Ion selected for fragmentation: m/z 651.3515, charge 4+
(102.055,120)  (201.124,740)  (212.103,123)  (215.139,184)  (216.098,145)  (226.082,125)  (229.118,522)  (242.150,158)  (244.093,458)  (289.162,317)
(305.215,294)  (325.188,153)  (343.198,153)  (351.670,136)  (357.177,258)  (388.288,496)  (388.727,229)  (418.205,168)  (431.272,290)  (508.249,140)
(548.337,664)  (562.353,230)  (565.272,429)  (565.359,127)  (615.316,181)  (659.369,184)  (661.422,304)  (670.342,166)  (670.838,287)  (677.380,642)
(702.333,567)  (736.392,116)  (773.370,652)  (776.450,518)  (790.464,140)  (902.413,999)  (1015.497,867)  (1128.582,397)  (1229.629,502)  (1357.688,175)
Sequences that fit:
1) VEK(tmtpro)DLNELQTLIEAHFENR (0.99)
Modifications: a TMTpro tag on K3
Theoretical neutral mass: 2601.3723 Da
Precursor error: +1.8 ppm
Backbone bonds with an ion: 13 of 18
Protein: Troponin T, cardiac muscle (Tnnt2, P50752)
Location: 108-126
Organism: Mus musculus
Measured neutral mass: 2601.377 Da
Residues whose order the peaks leave open: V1-E2, L5-L8, N18-R19
Interpreted peaks:
102.055: imm(E)
201.124: a(2)
215.139: int(TL)
216.098: int(NE-CO)
226.082: int(NE-H2O)
229.118: b(2)
242.150: int(LQ)
244.093: int(NE)
289.162: y(2)
305.215: intact tag
325.188: int(LQT-H2O)
343.198: int(LQT)
351.670: y(5)++
357.177: int(LNE)
388.727: b(4)++
418.205: y(3)
508.249: y(8)++
548.337: int(K(tmtpro)D)
562.353: int(EK(tmtpro))
565.272: y(4)
615.316: y(10)++
659.369: int(EK(tmtpro)D-H2O)
661.422: b(3)
670.342: y(11)-H2O++
670.838: y(11)-NH3++
677.380: int(EK(tmtpro)D)
702.333: y(5)
773.370: y(6)
776.450: b(4)
790.464: int(EK(tmtpro)DL)
902.413: y(7)
1015.497: y(8)
1128.582: y(9)
1229.629: y(10)
1357.688: y(11)

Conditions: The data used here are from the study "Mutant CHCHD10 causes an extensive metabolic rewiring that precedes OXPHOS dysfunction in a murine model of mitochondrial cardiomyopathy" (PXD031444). The sample derives from Mus musculus. Heart tissue was minced, homogenized and lysed in 9 M urea, 50 mM Tris pH 8 with phosphatase and protease inhibitors. LC-MS/MS was run on an Orbitrap Fusion Lumos. Sample conditions: material: heart. The proteins had been digested by trypsin. Which instrument and fragmentation? Orbitrap Fusion Lumos and HCD.